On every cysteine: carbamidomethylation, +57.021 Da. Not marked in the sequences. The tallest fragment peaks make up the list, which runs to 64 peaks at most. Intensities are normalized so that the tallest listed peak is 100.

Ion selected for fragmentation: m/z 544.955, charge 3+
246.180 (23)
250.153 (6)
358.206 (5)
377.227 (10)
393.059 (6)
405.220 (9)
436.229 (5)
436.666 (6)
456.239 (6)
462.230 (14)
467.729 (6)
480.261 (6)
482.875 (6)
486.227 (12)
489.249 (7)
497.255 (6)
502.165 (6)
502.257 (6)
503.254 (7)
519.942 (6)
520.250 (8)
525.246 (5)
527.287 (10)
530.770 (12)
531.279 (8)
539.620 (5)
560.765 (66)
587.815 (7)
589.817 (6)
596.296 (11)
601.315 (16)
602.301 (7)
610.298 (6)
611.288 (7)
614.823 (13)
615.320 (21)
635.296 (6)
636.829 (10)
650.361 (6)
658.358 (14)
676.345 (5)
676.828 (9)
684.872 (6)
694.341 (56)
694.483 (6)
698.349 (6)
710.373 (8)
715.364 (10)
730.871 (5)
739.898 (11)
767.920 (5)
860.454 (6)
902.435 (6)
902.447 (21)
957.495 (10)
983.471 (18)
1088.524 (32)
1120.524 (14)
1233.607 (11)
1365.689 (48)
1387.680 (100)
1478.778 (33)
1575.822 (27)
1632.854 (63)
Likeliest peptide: GPLHDRPEWLADVK (0.99)
Modified residues: none; Monoisotopic mass: 1631.8420 Da; Matched intensity: 55%; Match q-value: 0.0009; Source protein: Host cell attachment protein (CCNA_02604, A0A0H3CAZ2); Species: Caulobacter vibrioides; Measured neutral mass: 1631.843 Da; Order not shown by the fragments: V13-K14
Ions assigned:
246.180 (23) y2
250.153 (6) b3-H2O
358.206 (5) unassigned
377.227 (10) a4
393.059 (6) unassigned
405.220 (9) b4
436.229 (5) unassigned
436.666 (6) unassigned
456.239 (6) unassigned
462.230 (14) unassigned
467.729 (6) unassigned
480.261 (6) unassigned
482.875 (6) unassigned
486.227 (12) unassigned
489.249 (7) unassigned
497.255 (6) unassigned
502.165 (6) unassigned
502.257 (6) unassigned
503.254 (7) unassigned
519.942 (6) unassigned
520.250 (8) b5
525.246 (5) unassigned
527.287 (10) unassigned
530.770 (12) unassigned
531.279 (8) unassigned
539.620 (5) unassigned
560.765 (66) unassigned
587.815 (7) unassigned
589.817 (6) unassigned
596.296 (11) unassigned
601.315 (16) b10++
602.301 (7) unassigned
610.298 (6) unassigned
611.288 (7) unassigned
614.823 (13) y10++
615.320 (21) unassigned
635.296 (6) unassigned
636.829 (10) b11++
650.361 (6) unassigned
658.358 (14) unassigned
676.345 (5) b6
676.828 (9) unassigned
684.872 (6) unassigned
694.341 (56) b12++
694.483 (6) unassigned
698.349 (6) unassigned
710.373 (8) unassigned
715.364 (10) unassigned
730.871 (5) unassigned
739.898 (11) y12++
767.920 (5) unassigned
860.454 (6) y7
902.435 (6) unassigned
902.447 (21) b8
957.495 (10) y8
983.471 (18) unassigned
1088.524 (32) b9
1120.524 (14) unassigned
1233.607 (11) unassigned
1365.689 (48) y11
1387.680 (100) b12
1478.778 (33) y12
1575.822 (27) y13
1632.854 (63) p

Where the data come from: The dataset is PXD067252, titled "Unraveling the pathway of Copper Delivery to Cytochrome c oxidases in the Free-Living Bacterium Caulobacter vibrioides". Species of origin: Caulobacter vibrioides NA1000. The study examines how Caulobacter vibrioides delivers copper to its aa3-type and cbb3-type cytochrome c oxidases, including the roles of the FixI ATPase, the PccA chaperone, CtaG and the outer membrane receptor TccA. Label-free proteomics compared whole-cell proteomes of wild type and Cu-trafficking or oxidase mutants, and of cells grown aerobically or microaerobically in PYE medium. Recorded for this sample: strain: NA1000; material: whole cells. Proteins were digested with trypsin. MS/MS acquired on timsTOF Pro.